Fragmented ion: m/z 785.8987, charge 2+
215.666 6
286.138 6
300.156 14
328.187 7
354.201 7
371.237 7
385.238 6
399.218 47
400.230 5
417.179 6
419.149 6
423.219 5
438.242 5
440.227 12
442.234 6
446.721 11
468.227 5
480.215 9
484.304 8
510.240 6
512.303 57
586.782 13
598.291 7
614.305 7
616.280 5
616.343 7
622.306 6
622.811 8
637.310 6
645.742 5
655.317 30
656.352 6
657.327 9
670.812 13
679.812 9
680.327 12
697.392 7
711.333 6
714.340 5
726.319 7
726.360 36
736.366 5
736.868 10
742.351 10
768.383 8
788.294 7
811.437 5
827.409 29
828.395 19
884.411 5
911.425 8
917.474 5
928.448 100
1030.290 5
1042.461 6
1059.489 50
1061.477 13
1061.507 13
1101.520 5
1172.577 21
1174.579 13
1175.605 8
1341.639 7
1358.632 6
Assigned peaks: 928.448 y8, 512.303 b5, 1059.489 y9, 399.218 b4, 726.360 y6, 655.317 y5, 827.409 y7, 1172.577 y10, 586.782 y10²⁺, 670.812 y12-H2O²⁺, 440.227 y3, 679.812 y12²⁺, 911.425 y8-NH3, 622.811 y11²⁺ isotope, 484.304 a5, 1341.639 y12-NH3, 328.187 b3, 510.240 y4-NH3, 1042.461 y9-NH3, 1358.632 y12, 622.306 y11²⁺, 637.310 y5-H2O, 736.366 y13²⁺
Potential peptides:
  VIDAIMTTAQSHQR, probability 99%
Mods: none
Elemental formula: C65H111N21O22S
Theoretical neutral mass: 1569.7933 Da
Bonds covered: 10 of 13
Observed mass: 1569.783 Da

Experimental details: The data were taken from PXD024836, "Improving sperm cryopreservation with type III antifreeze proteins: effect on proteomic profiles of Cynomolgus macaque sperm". Sample conditions: organism: Macaca fascicularis; material: sperm. The protease here was trypsin. The instrument was timsTOF Pro.